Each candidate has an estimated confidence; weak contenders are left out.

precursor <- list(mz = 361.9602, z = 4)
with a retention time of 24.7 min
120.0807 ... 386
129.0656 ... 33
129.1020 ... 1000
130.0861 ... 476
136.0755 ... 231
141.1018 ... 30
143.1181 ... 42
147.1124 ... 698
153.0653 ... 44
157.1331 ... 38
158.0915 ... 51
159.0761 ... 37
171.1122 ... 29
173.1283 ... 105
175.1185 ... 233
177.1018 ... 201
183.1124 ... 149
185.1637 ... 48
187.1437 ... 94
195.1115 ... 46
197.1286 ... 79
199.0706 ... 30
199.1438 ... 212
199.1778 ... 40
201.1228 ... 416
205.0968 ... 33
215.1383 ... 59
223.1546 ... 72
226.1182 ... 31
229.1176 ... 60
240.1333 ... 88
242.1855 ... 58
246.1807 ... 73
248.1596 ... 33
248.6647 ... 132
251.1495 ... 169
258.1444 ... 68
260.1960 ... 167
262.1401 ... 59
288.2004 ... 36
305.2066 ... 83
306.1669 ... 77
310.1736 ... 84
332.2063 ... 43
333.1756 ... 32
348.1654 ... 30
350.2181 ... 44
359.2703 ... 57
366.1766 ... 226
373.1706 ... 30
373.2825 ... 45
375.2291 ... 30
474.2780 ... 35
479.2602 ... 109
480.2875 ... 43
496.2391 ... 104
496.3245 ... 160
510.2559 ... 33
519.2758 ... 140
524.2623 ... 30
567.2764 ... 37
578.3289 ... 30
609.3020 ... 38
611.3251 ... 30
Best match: LKESEEKEVLLK, probability 90%
Formula: C64H113N15O22
Calculated monoisotopic mass: 1443.8185 Da
Mass error: -4.7 ppm
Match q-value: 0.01
Source protein: Serine/threonine-protein phosphatase 4 regulatory subunit 3A (Ppp4r3a, Q6P2K6)
Position in protein: 709-720
Stretches of unproven order: L1-K2, E3-V9
Peak assignments: 147.1124 -> y1 | 260.1960 -> y2 | 373.2825 -> y3 | 187.1437 -> y3(2+) | 242.1855 -> b2 | 129.1020 -> y1-18 | 130.0861 -> y1-17

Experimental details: Organism of origin: Mus musculus. Conditions of this sample: material: male germ cells; time: round spermatids; fraction: fraction 1. Enzyme used for proteolysis: trypsin. The fragmentation method was HCD, and the measurements were made on Q Exactive HF.